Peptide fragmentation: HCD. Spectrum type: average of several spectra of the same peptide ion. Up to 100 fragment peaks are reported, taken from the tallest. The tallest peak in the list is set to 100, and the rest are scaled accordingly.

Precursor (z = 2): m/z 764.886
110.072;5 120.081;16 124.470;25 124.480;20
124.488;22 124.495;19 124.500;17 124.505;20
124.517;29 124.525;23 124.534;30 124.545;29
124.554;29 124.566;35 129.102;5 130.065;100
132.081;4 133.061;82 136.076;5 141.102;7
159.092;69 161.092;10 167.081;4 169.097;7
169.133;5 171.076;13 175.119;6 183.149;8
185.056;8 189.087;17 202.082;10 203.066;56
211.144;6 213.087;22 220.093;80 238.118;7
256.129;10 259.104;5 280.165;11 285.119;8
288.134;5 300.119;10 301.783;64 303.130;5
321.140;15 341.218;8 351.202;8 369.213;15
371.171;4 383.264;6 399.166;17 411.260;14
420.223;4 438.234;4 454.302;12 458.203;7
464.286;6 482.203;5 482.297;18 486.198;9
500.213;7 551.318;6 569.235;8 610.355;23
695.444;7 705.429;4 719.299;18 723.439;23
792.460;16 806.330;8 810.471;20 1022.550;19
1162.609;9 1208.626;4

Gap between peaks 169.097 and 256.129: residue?
A residue mass of 87.032, that of serine (S), matches the observed gap of 87.032.

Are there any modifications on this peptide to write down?
No, there is none to report.

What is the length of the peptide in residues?
Number of residues: 14.

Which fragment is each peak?
y1 = 133.06, y2 = 220.09, immonium W = 159.09, y2-NH3 = 203.07, b6 = 610.36, b7 = 723.44, int PD = 213.09, b8 = 810.47, b10 = 1022.55, y6 = 719.30, b5 = 482.30, int PDW = 399.17, int TS = 189.09, b8-H2O = 792.46, y3 = 321.14, b4 = 369.21, int PSLL = 411.26, int TS-H2O = 171.08, a5 = 454.30, y2-H2O = 202.08, int SPD = 300.12, b3 = 256.13, int TS-CO = 161.09, int SPDW = 486.20, y7 = 806.33, a4 = 341.22, b4-H2O = 351.20, int PDWT = 500.21, a7 = 695.44, b3-H2O = 238.12, a2 = 141.10, b2 = 169.10, b5-H2O = 464.29, y3-H2O = 303.13, int WT = 288.13, b7-H2O = 705.43, b11 = 1208.63

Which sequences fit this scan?
APSLLQLSPDWTSN
Estimated confidence: firm